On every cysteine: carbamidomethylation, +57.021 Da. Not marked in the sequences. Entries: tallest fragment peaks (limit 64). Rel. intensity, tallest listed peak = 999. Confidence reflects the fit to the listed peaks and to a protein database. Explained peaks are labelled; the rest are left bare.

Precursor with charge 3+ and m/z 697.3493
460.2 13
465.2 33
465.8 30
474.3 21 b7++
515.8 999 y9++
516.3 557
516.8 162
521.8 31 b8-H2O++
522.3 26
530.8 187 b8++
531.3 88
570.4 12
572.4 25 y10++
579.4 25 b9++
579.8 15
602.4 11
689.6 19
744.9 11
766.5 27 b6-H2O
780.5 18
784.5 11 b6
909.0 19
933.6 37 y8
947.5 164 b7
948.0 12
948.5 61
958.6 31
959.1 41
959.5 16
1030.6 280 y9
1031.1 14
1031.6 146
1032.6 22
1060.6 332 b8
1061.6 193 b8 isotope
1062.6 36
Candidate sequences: {"RYETFSYLPPFSAEQVR": 0.99}
PTMs: none | Formula: C97H140N24O28 | Backbone bonds with an ion: 4 of 16 | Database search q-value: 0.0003 | Source protein: Ribulose bisphosphate carboxylase small subunit (cbbS, A0A1E7YS31)

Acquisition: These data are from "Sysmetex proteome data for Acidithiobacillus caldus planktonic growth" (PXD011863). Sample from Acidithiobacillus caldus. The peptides come from proteins digested with trypsin. Measured on LTQ Orbitrap Elite. Low-resolution MS/MS; allow 0.5 m/z on fragment masses.